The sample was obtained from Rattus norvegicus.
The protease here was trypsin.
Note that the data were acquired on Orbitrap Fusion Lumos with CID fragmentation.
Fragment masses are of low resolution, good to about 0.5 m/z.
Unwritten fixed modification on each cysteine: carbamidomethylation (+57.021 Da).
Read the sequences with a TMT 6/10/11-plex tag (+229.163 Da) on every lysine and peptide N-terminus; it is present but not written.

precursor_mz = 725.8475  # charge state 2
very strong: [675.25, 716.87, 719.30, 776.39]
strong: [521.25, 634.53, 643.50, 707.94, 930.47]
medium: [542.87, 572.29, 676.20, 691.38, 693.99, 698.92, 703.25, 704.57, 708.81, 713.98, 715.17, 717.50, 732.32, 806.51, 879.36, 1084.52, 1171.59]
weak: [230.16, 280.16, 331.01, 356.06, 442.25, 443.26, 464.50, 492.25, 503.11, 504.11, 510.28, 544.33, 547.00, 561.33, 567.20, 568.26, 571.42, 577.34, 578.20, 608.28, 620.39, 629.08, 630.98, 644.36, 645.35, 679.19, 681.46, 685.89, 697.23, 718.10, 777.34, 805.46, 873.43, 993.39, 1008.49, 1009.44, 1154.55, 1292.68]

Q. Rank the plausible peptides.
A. GGGGNFGPGPGSNF
Reliability: near certain, 99%

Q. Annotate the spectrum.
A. 280.16 -> y2, 504.11 -> y5-NH3, 521.25 -> y5, 544.33 -> a5, 572.29 -> b5, 578.20 -> y6, 675.25 -> y7, 676.20 -> y7 isotope, 691.38 -> a6, 716.87 -> prec-H2O^2+, 719.30 -> b6, 732.32 -> y8, 776.39 -> b7, 777.34 -> b7 isotope, 873.43 -> b8, 879.36 -> y9, 930.47 -> b9, 993.39 -> y10, 1084.52 -> b11, 1154.55 -> b12-NH3, 1171.59 -> b12